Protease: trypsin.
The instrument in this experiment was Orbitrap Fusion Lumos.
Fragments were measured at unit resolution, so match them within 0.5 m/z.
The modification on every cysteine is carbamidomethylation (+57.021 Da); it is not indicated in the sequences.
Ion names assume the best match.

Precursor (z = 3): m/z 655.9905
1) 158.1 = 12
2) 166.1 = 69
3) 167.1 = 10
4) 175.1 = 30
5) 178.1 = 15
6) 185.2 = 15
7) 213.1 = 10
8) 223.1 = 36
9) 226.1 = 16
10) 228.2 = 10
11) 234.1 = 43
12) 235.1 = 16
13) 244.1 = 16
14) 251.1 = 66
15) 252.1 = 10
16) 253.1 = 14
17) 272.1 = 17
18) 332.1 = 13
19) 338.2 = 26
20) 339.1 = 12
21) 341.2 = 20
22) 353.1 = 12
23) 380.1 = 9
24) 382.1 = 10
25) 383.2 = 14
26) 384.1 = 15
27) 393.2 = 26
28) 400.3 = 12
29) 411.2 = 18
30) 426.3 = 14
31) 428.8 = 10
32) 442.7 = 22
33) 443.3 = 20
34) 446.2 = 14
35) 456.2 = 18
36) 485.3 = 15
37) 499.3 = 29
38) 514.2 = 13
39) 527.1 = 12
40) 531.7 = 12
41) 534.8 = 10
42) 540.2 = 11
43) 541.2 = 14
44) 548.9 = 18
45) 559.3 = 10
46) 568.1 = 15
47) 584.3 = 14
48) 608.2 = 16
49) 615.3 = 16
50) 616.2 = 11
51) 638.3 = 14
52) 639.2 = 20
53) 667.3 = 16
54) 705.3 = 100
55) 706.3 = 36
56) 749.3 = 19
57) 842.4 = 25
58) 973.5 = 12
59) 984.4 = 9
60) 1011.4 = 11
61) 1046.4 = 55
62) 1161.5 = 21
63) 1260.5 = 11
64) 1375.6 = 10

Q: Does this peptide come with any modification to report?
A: None.

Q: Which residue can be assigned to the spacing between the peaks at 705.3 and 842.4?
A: A residue mass of 137.1, that of histidine (H), matches the observed gap of 137.1.

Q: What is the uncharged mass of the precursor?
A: It is 1964.950 Da, since (m/z − 1.00728) × 3 gives that value.

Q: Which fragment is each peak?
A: y1+ 175.1 | y3++ 166.1 | y5+ 608.2 | y6+ 705.3 | y6++ 353.1 | y7+ 842.4 | y9+ 1046.4 | y10+ 1161.5 | y11+ 1260.5 | y12+ 1375.6 | b2+ 251.1 | a2+ 223.1

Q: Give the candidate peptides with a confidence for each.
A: IHPDKDVDGFHPYNVGR
P(correct): 99%

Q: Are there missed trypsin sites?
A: 1 missed, following K5.

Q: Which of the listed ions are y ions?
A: y1, y3, y5, y6, y7, y9, y10, y11 and y12.